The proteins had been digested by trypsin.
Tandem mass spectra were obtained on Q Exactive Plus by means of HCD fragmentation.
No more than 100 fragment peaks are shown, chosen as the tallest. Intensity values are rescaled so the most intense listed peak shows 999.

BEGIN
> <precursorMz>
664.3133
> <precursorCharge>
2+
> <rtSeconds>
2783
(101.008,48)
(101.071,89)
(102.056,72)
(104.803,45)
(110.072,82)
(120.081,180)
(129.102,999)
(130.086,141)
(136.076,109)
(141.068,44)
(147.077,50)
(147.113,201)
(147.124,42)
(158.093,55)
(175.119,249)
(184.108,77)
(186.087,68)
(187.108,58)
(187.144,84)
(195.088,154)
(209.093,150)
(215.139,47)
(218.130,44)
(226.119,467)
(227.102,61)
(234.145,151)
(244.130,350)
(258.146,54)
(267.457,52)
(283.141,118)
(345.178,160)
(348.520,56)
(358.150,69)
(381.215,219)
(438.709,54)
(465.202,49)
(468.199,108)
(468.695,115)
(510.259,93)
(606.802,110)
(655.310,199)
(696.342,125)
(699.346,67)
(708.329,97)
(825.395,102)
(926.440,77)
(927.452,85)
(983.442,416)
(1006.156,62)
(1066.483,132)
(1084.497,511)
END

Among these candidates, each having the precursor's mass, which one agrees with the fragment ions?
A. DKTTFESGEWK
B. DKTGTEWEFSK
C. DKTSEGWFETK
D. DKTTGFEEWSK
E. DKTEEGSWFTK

DKTGTEWEFSK, listed as B.

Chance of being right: 99%
Identified fragments:
ion	m/z
y1	147.113
y2	234.145
y3	381.215
y4	510.259
y5	696.342
y7	926.440
y8	983.442
y9	1084.497
y10++	606.802
b2	244.130
b3	345.178
y1-H2O	129.102
y1-NH3	130.086
y9-H2O	1066.483
b2-H2O	226.119
b2-NH3	227.102
b8-H2O++	465.202
parent-H2O++	655.310
imm(E)	102.056
imm(F)	120.081